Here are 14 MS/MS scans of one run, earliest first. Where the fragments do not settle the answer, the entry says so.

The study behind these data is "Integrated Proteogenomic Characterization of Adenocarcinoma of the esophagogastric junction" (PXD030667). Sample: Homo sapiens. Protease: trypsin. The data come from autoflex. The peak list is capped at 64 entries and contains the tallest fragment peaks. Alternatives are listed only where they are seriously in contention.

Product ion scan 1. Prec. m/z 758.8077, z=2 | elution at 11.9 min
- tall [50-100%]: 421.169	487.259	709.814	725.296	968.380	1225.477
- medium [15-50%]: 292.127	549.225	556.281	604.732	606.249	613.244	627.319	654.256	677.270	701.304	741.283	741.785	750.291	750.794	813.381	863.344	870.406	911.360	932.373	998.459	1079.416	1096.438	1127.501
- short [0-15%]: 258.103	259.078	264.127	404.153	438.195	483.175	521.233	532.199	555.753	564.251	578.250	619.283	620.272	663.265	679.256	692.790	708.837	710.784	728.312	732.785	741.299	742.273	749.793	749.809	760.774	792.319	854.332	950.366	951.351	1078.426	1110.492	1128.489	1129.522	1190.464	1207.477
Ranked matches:
#1 YQEQGGEAS[+79.9663]PQSR, probability 0.99
Mods: phosphorylation on S9
Formula: C58H90N19O27P
Calculated monoisotopic mass: 1515.5991 Da
Precursor mass error: +1.1 ppm
Order not shown by the fragments: P10-R13
Ions assigned:
292.127	b2
421.169	b3
487.259	y4
521.233	a4
532.199	b4-NH3
549.225	b4
556.281	y5-H3PO4
564.251	y11-H3PO4++
578.250	a5
604.732	y11-NH3++
606.249	b5
613.244	y11++
627.319	y6-H3PO4
654.256	y5
663.265	b6
677.270	y12++
709.814	prec-H3PO4++
725.296	y6
749.793	prec-H2O++
750.291	prec-NH3++
750.794	prec-NH3++ isotope
792.319	b7
813.381	y8-H3PO4
854.332	y7
863.344	b8
870.406	y9-H3PO4
911.360	y8
932.373	b9-H3PO4
950.366	y9-H2O
951.351	y9-NH3
968.380	y9
998.459	y10-H3PO4
1078.426	y10-H2O
1079.416	y10-NH3
1096.438	y10
1127.501	y11-H3PO4
1207.477	y11-H2O
1225.477	y11

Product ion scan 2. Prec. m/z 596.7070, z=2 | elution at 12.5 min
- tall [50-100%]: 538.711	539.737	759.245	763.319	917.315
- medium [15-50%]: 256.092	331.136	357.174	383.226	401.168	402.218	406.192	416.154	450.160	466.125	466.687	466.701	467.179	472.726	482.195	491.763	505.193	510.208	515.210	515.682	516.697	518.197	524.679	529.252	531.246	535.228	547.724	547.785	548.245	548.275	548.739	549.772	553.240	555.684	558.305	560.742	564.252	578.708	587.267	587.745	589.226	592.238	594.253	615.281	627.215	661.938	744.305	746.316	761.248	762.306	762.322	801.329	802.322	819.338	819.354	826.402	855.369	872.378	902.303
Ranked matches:
#1 GSMGTS[+79.9663]GEAC[+57.0215]R, probability 0.95
Mods: phosphorylation on S6 and carbamidomethylation on C10
Formula: C40H70N15O21PS2
Calculated monoisotopic mass: 1191.4050 Da
Precursor mass error: -4.6 ppm
Protein: Basement membrane-specific heparan sulfate proteoglycan core protein (HSPG2, P98160)
Position in protein: 883-893
Order not shown by the fragments: G1-S2, G4-T5, S6-G7, A9-R11
Ions assigned:
331.136	y6-H3PO4++
406.192	y3
416.154	b5-H2O
450.160	y8-H2O++
515.682	y9-H2O++
518.197	y4-NH3
524.679	y9++
535.228	y4
547.724	prec-H3PO4++
759.245	y6
762.322	y7-H3PO4
819.338	y8-H3PO4
917.315	y8

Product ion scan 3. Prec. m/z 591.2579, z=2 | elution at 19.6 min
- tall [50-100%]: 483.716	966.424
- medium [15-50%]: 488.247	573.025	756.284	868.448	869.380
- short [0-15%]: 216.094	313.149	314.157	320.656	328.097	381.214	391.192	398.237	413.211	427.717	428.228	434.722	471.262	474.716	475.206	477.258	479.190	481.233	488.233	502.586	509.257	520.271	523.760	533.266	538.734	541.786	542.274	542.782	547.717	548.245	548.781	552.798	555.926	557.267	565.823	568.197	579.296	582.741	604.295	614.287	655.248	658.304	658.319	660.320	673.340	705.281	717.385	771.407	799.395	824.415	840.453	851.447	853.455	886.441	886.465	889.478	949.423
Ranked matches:
#1 SQPLTS[+79.9663]PESR, probability 0.99
Mods: phosphorylation on S6
Formula: C45H77N14O21P
Calculated monoisotopic mass: 1180.5125 Da
Precursor mass error: -9.5 ppm
Protein: Utrophin (UTRN, P46939)
Position in protein: 1400-1409
Order not shown by the fragments: S1-Q2, E8-R10
Ions assigned:
216.094	b2
313.149	b3
391.192	y3
434.722	y8-H3PO4++
474.716	y8-H2O++
475.206	y8-NH3++
479.190	int PLTS[+79.9663]
483.716	y8++
488.247	y4
538.734	y9-H2O++
542.274	prec-H3PO4++
557.267	y5-H3PO4
582.741	prec-NH3++
655.248	y5
658.319	y6-H3PO4
705.281	int PLTS[+79.9663]PE
756.284	y6
771.407	y7-H3PO4
868.448	y8-H3PO4
869.380	y7
966.424	y8

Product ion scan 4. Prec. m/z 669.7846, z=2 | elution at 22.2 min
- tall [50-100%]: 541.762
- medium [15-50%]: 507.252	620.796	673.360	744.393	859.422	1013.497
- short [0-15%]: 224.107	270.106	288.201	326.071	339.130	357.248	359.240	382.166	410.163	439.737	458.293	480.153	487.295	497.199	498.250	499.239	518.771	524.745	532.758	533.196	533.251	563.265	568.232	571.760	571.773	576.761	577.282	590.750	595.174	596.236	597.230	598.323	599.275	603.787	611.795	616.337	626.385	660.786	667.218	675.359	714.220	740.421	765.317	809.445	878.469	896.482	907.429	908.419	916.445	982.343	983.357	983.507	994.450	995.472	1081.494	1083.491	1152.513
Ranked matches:
#1 GEASSS[+79.9663]NPATPIK, probability 0.85
Mods: phosphorylation on S6
Formula: C52H88N15O24P
Calculated monoisotopic mass: 1337.5864 Da
Precursor mass error: -23.7 ppm
Protein: Golgin subfamily A member 3 (GOLGA3, Q08378)
Position in protein: 1387-1399
Order not shown by the fragments: G1-E2, P8-A9, P11-K13
Ions assigned:
357.248	y3
458.293	y4
576.761	y11++
620.796	prec-H3PO4++
626.385	y6
660.786	prec-H2O++
740.421	y7
809.445	y8-H3PO4
896.482	y9-H3PO4
907.429	y8
982.343	b10
983.507	y10-H3PO4
994.450	y9
1081.494	y10
1152.513	y11

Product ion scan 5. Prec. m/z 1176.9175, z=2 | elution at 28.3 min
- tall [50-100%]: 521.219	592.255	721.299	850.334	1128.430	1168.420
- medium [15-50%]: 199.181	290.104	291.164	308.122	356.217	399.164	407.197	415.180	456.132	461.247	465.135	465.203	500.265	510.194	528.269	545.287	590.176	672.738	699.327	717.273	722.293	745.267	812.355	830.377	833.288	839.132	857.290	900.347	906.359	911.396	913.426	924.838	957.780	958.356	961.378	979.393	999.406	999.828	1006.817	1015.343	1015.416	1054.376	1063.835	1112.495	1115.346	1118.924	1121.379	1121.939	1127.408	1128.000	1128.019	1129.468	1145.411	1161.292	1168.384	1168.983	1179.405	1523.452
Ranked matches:
#1 ILEGDNGMDS[+79.9663]DM[+15.9949]EEEADDGSK, probability 0.90
#2 ILEGDNGM[+15.9949]DS[+79.9663]DMEEEADDGSK, probability 0.10
Mods: phosphorylation on S10 and oxidation on M12
Formula: C87H138N23O47PS2
Calculated monoisotopic mass: 2351.8294 Da
Precursor mass error: -3.8 ppm
Protein: Caspase activity and apoptosis inhibitor 1 (CAAP1, Q9H8G2)
Position in protein: 194-214
Order not shown by the fragments: G4-D5, N6-G7, D9-M12, G19-K21
Ions assigned (best match):
199.181	a2
291.164	y3
356.217	b3
415.180	int LEGD
521.219	y5
528.269	b5
592.255	y6
699.327	b7
721.299	y7
812.355	b8-H2O
830.377	b8
850.334	y8
961.378	y9-H2O
979.393	y9
1063.835	y19++
1129.468	b11-H3PO4
1168.420	prec-NH3++
1523.452	y13

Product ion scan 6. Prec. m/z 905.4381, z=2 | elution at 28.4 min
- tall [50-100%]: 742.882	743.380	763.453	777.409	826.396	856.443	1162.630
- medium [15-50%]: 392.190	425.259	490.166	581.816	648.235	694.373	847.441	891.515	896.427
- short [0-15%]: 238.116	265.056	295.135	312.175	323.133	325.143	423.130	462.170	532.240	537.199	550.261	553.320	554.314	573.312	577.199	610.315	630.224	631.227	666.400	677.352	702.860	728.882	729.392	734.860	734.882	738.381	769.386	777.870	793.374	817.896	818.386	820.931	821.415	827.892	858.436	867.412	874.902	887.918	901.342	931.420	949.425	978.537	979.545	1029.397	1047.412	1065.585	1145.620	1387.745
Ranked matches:
#1 ASPS[+79.9663]PQPSSQPLQIHR, probability 0.99
Mods: phosphorylation on S4
Formula: C74H121N24O27P
Calculated monoisotopic mass: 1808.8571 Da
Precursor mass error: +2.5 ppm
Protein: Echinoderm microtubule-associated protein-like 4 (EML4, Q9HC35)
Position in protein: 143-158
Order not shown by the fragments: A1-S2, P5-Q6
Ions assigned:
238.116	b3-H2O
265.056	int PS[+79.9663]
312.175	y2
423.130	b4
425.259	y3
490.166	int PS[+79.9663]PQ
550.261	b6-H3PO4
553.320	y4
573.312	y10-NH3++
581.816	y10++
610.315	int PSSQPL
630.224	b6-H2O
648.235	b6
666.400	y5
694.373	y12++
728.882	y13-H3PO4++
763.453	y6
769.386	b15-H3PO4++
777.409	y14-H3PO4++
777.870	y13++
817.896	y14-NH3++
818.386	b15++
820.931	y15-H3PO4++
826.396	y14++
856.443	prec-H3PO4++
891.515	y7
896.427	prec-H2O++
901.342	b9-H2O
949.425	b10-H3PO4
978.537	y8
979.545	y8 isotope
1029.397	b10-H2O
1047.412	b10
1065.585	y9
1145.620	y10-NH3
1162.630	y10
1387.745	y12

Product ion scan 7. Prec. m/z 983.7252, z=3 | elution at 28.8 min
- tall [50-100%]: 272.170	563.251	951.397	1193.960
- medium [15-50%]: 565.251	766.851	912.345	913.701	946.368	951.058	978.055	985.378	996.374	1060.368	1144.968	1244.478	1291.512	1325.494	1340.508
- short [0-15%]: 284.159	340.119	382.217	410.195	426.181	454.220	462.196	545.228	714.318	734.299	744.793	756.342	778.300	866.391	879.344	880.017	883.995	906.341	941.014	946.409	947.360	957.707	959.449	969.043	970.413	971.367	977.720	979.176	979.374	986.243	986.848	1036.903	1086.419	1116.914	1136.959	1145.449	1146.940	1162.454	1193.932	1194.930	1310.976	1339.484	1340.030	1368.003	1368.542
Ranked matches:
#1 LTSC[+57.0215]TPGLEDEKEAS[+79.9663]ENETDM[+15.9949]EDPR, probability 0.85
Mods: carbamidomethylation on C4, phosphorylation on S15 and oxidation on M21
Formula: C113H182N31O55PS2
Calculated monoisotopic mass: 2948.1577 Da
Precursor mass error: -1.3 ppm
Protein: Nesprin-2 (SYNE2, Q8WXH0)
Position in protein: 6347-6371
Order not shown by the fragments: L1-T2, S3-C4, D10-N17, D20-D23, P24-R25
Ions assigned:
272.170	y2
284.159	b3-H2O
462.196	b4
545.228	b5-H2O
563.251	b5
778.300	y6
879.344	y7
912.345	y23+++
951.058	prec-H3PO4+++
951.397	prec-H3PO4+++ isotope
959.449	b9
971.367	b17++
977.720	prec-H2O+++
978.055	prec-NH3+++
986.848	y16-H2O++
1060.368	y17++
1086.419	b19++
1116.914	y18++
1144.968	y20-H3PO4++
1145.449	y19++
1193.960	y20++
1244.478	y21++
1339.484	b23++
1368.003	y23++

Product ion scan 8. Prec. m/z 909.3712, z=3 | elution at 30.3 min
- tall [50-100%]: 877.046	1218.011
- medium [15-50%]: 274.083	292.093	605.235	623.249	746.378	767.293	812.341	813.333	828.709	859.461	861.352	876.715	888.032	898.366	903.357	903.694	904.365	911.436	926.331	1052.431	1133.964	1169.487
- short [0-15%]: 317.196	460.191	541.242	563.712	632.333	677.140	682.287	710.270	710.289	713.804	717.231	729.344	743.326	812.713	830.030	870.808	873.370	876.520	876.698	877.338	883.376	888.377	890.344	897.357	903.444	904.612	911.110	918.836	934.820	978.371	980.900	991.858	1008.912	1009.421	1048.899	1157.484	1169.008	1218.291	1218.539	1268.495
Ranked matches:
#1 GSM[+15.9949]PAYSGNNMDKSDS[+79.9663]ELNSEVAAR, probability 0.55
#2 GSM[+15.9949]PAYSGNNMDKS[+79.9663]DSELNSEVAAR, probability 0.35
Protein: Plasma membrane ascorbate-dependent reductase CYBRD1 (CYBRD1, Q53TN4)
Position in protein: 247-271
Ions assigned (best match):
274.083	b3-H2O
292.093	b3
317.196	y3
460.191	b5
605.235	b6-H2O
623.249	b6
632.333	y6
682.287	a7
710.289	b7
729.344	y7-NH3
743.326	y13++
746.378	y7
767.293	b8
812.341	y22+++
859.461	y8
861.352	y23+++
876.715	prec-H3PO4+++
877.046	prec-H3PO4+++ isotope
903.357	prec-H2O+++
903.694	prec-NH3+++
978.371	b10-NH3
1008.912	y18++
1009.421	y18++ isotope
1052.431	y19++
1133.964	y20++
1169.008	y22-H3PO4++
1169.487	y21++
1218.011	y22++

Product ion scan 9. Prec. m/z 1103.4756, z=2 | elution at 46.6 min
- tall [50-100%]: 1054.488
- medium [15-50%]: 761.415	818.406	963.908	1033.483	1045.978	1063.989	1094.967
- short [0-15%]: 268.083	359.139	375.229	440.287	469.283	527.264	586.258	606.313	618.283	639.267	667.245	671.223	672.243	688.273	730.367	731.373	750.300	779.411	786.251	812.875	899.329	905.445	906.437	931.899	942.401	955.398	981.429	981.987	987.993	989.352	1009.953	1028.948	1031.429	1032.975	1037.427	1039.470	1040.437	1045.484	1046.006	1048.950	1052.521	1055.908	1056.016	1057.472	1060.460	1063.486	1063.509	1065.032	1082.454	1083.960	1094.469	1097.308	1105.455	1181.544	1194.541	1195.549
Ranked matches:
#1 TRS[+79.9663]MDDLLSAC[+57.0215]DTSSPLTR, probability 0.65
#2 T[+79.9663]RSMDDLLSAC[+57.0215]DTSSPLTR, probability 0.25
Protein: Phosphatidylinositol-3,5-bisphosphate 3-phosphatase MTMR4 (MTMR4, Q9NYA4)
Position in protein: 608-626
Ions assigned (best match):
469.283	y4-NH3
671.223	b5
688.273	b6-H3PO4
761.415	y7
786.251	b6
899.329	b7
1054.488	prec-H3PO4++
1094.469	prec-H2O++
1094.967	prec-NH3++
1194.541	y11
1195.549	y11 isotope

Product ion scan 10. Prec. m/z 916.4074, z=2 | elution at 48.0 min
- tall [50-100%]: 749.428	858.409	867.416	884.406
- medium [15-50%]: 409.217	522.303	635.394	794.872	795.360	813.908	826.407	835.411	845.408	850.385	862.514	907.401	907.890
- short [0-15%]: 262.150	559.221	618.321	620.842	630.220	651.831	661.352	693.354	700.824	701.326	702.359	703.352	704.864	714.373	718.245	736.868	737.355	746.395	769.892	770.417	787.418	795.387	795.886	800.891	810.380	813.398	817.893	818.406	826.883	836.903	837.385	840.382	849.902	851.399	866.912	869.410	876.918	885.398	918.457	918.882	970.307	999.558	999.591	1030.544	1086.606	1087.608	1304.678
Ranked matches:
#1 DQSTS[+79.9663]M[+15.9949]SHINLLFSR, probability 0.90
#2 DQSTSM[+15.9949]S[+79.9663]HINLLFSR, probability 0.05
Mods: phosphorylation on S5 and oxidation on M6
Formula: C73H119N22O29PS
Calculated monoisotopic mass: 1830.7972 Da
Precursor mass error: +1.7 ppm
Protein: Protein FAM171A1 (FAM171A1, Q5VUB5)
Position in protein: 354-368
Order not shown by the fragments: D1-Q2, S3-T4, S5-M6, S14-R15
Ions assigned (best match):
262.150	y2
409.217	y3
522.303	y4
635.394	y5
651.831	y11-H3PO4++
700.824	y11++
702.359	y12-H3PO4++
749.428	y6
794.872	y13++
849.902	y14-H2O++
850.385	y14-NH3++
862.514	y7
867.416	prec-H3PO4++
884.406	prec-CH4SO++
907.401	prec-H2O++
907.890	prec-NH3++
970.307	b8
999.558	y8
1086.606	y9

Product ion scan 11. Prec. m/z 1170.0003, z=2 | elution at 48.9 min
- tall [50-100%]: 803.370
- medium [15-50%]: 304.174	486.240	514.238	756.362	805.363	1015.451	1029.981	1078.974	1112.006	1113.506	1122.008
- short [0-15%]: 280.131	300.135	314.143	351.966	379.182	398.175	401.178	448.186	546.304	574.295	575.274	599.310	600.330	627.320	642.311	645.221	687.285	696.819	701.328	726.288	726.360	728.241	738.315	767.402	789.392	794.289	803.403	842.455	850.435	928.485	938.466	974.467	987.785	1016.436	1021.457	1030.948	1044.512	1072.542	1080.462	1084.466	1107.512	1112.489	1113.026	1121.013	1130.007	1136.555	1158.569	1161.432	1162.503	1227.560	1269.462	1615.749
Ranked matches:
#1 [-17.0265]-QAPPHIELSNSS[+79.9663]PDPMAEAER, probability 0.90
Mods: cyclisation to pyroglutamate on the N-terminus and phosphorylation on S12
Formula: C95H148N27O38PS
Calculated monoisotopic mass: 2337.9937 Da
Precursor mass error: -3.3 ppm
Protein: PALM2-AKAP2 fusion protein (PALM2AKAP2, Q9Y2D5)
Position in protein: 341-361
Order not shown by the fragments: Q1-A2, P4-H5, L8-N10, S11-S12, P13-D14, P15-M16, A17-R21
Ions assigned:
280.131	b3
300.135	int PMA
486.240	a5
514.238	b5
574.295	int PPHIE
575.274	y5
627.320	b6
756.362	b7
803.370	y7
938.466	b9-H2O
1015.451	y9
1029.981	y19-H3PO4++
1078.974	y19++
1084.466	y10-H3PO4
1121.013	prec-H3PO4++
1269.462	y11

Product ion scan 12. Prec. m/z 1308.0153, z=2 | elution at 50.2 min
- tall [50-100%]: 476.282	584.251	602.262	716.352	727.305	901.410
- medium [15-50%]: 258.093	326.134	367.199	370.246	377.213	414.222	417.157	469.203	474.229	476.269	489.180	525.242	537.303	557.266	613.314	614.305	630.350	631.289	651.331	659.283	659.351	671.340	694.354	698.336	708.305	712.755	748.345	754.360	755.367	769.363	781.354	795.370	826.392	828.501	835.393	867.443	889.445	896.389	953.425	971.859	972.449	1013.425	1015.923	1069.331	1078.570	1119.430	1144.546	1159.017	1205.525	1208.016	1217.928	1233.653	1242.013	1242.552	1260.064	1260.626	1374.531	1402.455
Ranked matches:
#1 ELTEELGELEAS[+79.9663]S[+79.9663]DEEAM[+15.9949]VTTR, probability 0.90
Mods: phosphorylation on S12, phosphorylation on S13 and oxidation on M18
Formula: C99H165N25O51P2S
Calculated monoisotopic mass: 2614.0282 Da
Precursor mass error: -4.7 ppm
Protein: Isoform 5 of Ankyrin-2 (ANK2, Q01484-7)
Position in protein: 438-459
Order not shown by the fragments: E1-E5, L6-E8, L9-E16, A17-M18, T20-R22
Ions assigned:
377.213	y3
476.282	y4
584.251	b5-H2O
602.262	b5
630.350	y6-CH4SO
694.354	y6
754.360	b7-H2O
901.410	b8
1374.531	y12-H3PO4

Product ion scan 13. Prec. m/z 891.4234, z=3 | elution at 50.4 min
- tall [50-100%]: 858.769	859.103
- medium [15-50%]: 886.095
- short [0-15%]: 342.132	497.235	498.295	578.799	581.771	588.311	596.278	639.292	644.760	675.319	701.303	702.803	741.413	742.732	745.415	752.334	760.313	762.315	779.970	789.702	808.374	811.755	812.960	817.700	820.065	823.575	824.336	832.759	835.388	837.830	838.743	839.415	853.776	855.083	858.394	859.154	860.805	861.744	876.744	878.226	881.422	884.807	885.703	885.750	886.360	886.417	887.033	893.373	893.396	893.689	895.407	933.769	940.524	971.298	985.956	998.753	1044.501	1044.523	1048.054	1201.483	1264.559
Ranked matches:
#1 T[+79.9663]GSDHTNPTSPLLVKPSDLLEENK, probability 0.40
#2 TGS[+79.9663]DHTNPTSPLLVKPSDLLEENK, probability 0.30
#3 TGSDHT[+79.9663]NPTSPLLVKPSDLLEENK, probability 0.10
#4 TGSDHTNPTS[+79.9663]PLLVKPSDLLEENK, probability 0.05
Protein: RalBP1-associated Eps domain-containing protein 1 (REPS1, Q96D71)
Position in protein: 473-496
Ions assigned (best match):
644.760	b12++
701.303	b13++
745.415	y6
858.769	prec-H3PO4+++
859.103	prec-H3PO4+++ isotope
885.750	prec-NH3+++
893.373	b9-H3PO4
940.524	y17++
1044.523	y9
1048.054	y19++

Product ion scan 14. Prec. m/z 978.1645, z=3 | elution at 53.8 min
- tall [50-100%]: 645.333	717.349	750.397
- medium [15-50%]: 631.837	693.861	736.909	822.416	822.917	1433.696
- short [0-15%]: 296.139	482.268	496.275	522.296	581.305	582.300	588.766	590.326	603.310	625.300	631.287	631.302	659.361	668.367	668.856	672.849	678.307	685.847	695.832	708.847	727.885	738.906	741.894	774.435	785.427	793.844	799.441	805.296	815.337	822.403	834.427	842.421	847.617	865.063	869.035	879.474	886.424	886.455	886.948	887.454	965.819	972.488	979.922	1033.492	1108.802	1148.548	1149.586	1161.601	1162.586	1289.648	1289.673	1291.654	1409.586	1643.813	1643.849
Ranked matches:
#1 TGHILHPEYLQPLPSTPVS[+79.9663]PIELDAK, probability 0.90
Mods: phosphorylation on S19
Formula: C131H207N32O42P
Calculated monoisotopic mass: 2931.4783 Da
Precursor mass error: -2.3 ppm
Protein: Zinc finger protein 503 (ZNF503, Q96F45)
Position in protein: 84-109
Order not shown by the fragments: T1-H3, P7-L10, P14-S15, P17-S19, P20-K26
Ions assigned:
296.139	b3
496.275	int PLPST
522.296	b5
581.305	b10++
625.300	y11++
645.333	b11++
659.361	b6
668.367	y13-H3PO4++
693.861	b12++
708.847	y13-NH3++
717.349	y13++
741.894	b13-NH3++
750.397	b13++
785.427	y7
822.416	y15++
822.917	y15++ isotope
886.455	y16++
972.488	prec-NH3+++
1033.492	y9-H2O
1148.548	y10
1161.601	b10
1289.673	b11
1291.654	b23-H2O++
1433.696	y13
1643.813	y15